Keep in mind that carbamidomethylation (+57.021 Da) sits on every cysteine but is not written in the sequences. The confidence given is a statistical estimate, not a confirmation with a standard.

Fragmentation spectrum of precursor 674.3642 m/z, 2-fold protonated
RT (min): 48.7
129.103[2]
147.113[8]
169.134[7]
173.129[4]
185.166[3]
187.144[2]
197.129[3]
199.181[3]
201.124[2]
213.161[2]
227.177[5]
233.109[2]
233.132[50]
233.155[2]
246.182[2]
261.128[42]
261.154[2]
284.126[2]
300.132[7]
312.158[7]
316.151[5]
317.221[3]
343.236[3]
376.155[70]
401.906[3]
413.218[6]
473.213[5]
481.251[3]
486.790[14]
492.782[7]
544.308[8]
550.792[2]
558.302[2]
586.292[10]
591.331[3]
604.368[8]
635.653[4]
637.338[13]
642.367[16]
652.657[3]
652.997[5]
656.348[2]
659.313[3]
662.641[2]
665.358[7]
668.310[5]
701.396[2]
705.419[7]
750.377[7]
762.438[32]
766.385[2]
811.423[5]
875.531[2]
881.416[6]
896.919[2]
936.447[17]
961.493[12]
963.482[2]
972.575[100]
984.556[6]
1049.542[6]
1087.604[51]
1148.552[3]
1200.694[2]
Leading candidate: M[Oxidation]IDPLGTSSLGLK
Confidence: 99%
PTMs: oxidation on M1 | Error: +1.7 ppm | Intensity explained: 72% | Neutral mass: 1346.714 Da
Peak identities:
129.103[2] [y1-18]
147.113[8] [y1]
169.134[7] [?]
173.129[4] [internal-SL-28]
185.166[3] [?]
187.144[2] [?]
197.129[3] [b2-64]
199.181[3] [?]
201.124[2] [internal-SL]
213.161[2] [?]
227.177[5] [?]
233.109[2] [?]
233.132[50] [a2]
233.155[2] [?]
246.182[2] [?]
261.128[42] [b2]
261.154[2] [?]
284.126[2] [?]
300.132[7] [?]
312.158[7] [b3-64]
316.151[5] [?]
317.221[3] [y3]
343.236[3] [?]
376.155[70] [b3]
401.906[3] [?]
413.218[6] [?]
473.213[5] [b4]
481.251[3] [?]
486.790[14] [y10^2]
492.782[7] [?]
544.308[8] [y11^2]
550.792[2] [?]
558.302[2] [a5]
586.292[10] [b5]
591.331[3] [?]
604.368[8] [y6]
635.653[4] [?]
637.338[13] [?]
642.367[16] [precursor-64^2]
652.657[3] [?]
652.997[5] [?]
656.348[2] [?]
659.313[3] [?]
662.641[2] [?]
665.358[7] [precursor-18^2]
668.310[5] [?]
701.396[2] [?]
705.419[7] [y7]
750.377[7] [?]
762.438[32] [y8]
766.385[2] [?]
811.423[5] [?]
875.531[2] [y9]
881.416[6] [?]
896.919[2] [?]
936.447[17] [?]
961.493[12] [?]
963.482[2] [?]
972.575[100] [y10]
984.556[6] [?]
1049.542[6] [?]
1087.604[51] [y11]
1148.552[3] [?]
1200.694[2] [y12]

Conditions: Source species: Homo sapiens. The peptide ions were fragmented by HCD.